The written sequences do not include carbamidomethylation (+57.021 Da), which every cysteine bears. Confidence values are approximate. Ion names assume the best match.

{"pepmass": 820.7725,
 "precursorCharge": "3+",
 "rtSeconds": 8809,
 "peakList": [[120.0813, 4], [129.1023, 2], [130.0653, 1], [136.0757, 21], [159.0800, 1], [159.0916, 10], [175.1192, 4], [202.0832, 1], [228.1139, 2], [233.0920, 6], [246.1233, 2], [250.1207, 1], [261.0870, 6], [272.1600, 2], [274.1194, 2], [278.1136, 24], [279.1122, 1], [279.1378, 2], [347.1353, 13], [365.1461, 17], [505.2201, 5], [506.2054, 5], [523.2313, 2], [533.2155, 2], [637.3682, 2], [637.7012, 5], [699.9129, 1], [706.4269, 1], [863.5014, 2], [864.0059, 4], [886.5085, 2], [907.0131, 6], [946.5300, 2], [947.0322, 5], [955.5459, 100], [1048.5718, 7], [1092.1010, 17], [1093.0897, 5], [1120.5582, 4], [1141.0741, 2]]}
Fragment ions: 120.0813 imm(F) | 136.0757 imm(Y) | 159.0916 imm(W) | 175.1192 y1 | 202.0832 internal NS | 246.1233 internal SW-CO | 250.1207 a2 | 261.0870 b2-NH3 | 274.1194 internal SW | 278.1136 b2 | 347.1353 b3-H2O | 365.1461 b3 | 533.2155 b4-H2O | 863.5014 y15^2+ | 864.0059 y15^2+ isotope | 886.5085 y8 | 907.0131 y16^2+ | 946.5300 y17-H2O^2+ | 947.0322 y17-NH3^2+ | 955.5459 y17^2+ | 1048.5718 y18^2+ | 1092.1010 y19^2+
Best hit: YNSWPSSLQELLRPTFPGVIR
ID confidence: 0.90
Close rivals: none
Modified residues: none; Mass error: -0.2 ppm; Share of listed intensity explained: 84%; Protein match: UDP-glucose:glycoprotein glucosyltransferase 1 (UGGT1, Q9NYU2); Residues: 470-490; Neutral mass: 2459.296 Da

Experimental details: The origin of the sample is Homo sapiens. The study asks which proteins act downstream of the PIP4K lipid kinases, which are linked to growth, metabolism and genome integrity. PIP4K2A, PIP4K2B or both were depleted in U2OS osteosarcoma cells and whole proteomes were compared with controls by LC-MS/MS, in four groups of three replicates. Experimental condition: strain: U2OS; material: cells. The proteins had been digested by trypsin. The instrument was Q Exactive.